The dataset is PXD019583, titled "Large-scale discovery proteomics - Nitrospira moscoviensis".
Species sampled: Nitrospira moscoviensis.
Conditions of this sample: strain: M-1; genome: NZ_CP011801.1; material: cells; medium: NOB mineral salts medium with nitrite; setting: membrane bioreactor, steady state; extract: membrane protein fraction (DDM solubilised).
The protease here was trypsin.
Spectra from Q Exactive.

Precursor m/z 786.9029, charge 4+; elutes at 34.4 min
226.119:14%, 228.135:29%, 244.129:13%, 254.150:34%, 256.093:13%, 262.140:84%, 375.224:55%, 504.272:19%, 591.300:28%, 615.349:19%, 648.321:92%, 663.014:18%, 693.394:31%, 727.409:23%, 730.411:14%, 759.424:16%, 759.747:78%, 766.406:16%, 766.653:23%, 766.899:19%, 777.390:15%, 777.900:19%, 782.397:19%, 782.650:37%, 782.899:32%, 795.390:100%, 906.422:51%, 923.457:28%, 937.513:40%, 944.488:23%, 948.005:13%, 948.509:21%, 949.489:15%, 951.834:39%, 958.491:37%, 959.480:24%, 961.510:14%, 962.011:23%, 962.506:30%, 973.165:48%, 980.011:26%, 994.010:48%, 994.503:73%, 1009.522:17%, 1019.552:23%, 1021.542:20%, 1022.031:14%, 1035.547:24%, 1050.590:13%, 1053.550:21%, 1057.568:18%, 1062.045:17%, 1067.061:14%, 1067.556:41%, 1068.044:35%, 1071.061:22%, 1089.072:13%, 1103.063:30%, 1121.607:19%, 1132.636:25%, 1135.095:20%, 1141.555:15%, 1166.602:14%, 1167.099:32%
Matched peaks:
ion	m/z
y2	262.14
y3	375.22
y4	504.27
y5	591.30
y6	648.32
y7	795.39
y8	923.46
y10	1141.56
y26^3	973.17
b2	228.14
y2-H2O	244.13
y8-NH3	906.42
b9-NH3	937.51
b10-NH3	1050.59
b17-NH3^2	958.49
b18-NH3^2	994.01
b19-H2O^2	1067.06
b20-NH3^2	1103.06
b21-H2O^2	1166.60
b21-NH3^2	1167.10
prec-H2O^4	782.40
prec-NH3^4	782.65
prec-NH3^4+i	782.90
b18-NH3^2+i	994.50
Suggested sequence: QVAGTLRLDLAQYREM(+15.99)AAFAQFGSELDK [90%]
Calculated monoisotopic mass: 3143.5710 Da | Precursor mass error: +3.7 ppm | Explained intensity: 51% | Bonds covered: 9 of 27 | Order not fixed by the main ion series: Q1-V2, A3-A18, F19-A20, D27-K28